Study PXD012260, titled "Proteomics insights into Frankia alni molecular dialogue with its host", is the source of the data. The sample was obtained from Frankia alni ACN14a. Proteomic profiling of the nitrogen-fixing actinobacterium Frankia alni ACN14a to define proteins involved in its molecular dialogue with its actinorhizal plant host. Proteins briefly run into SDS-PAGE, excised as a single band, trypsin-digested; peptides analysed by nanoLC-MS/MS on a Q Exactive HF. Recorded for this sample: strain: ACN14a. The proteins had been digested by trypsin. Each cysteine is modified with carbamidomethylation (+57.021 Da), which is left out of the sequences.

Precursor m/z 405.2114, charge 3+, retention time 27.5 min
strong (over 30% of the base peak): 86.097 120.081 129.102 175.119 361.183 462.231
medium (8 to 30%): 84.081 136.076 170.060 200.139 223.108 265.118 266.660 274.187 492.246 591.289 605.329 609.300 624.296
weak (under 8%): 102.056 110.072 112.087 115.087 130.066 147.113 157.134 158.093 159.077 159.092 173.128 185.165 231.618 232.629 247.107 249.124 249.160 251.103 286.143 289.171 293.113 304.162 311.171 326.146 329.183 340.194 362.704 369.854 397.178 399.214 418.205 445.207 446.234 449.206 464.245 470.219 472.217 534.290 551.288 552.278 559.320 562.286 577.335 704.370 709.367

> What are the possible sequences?
- AKEYLFTGER	99%

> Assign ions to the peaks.
immonium K-NH3 = 84.081 | immonium L/I = 86.097 | immonium E = 102.056 | immonium R-NH3 = 112.087 | immonium F = 120.081 | immonium Y = 136.076 | y1-NH3 = 158.093 | TG internal = 159.077 | y1 = 175.119 | b2 = 200.139 | y4-NH3^2+ = 223.108 | y4^2+ = 231.618 | FT internal = 249.124 | EY-CO internal = 265.118 | EY internal = 293.113 | y2 = 304.162 | b3-H2O = 311.171 | b3 = 329.183 | y3 = 361.183 | y4-NH3 = 445.207 | y4 = 462.231 | b4 = 492.246 | KEYL internal = 534.290 | a5 = 577.335 | y5-H2O = 591.289 | b5 = 605.329 | y5 = 609.300 | y6-H2O = 704.370

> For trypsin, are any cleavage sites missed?
The enzyme failed to cut after K2, giving a count of 1.

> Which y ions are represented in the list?
y1, y2, y3, y4 and y5.

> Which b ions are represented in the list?
b2, b3, b4 and b5.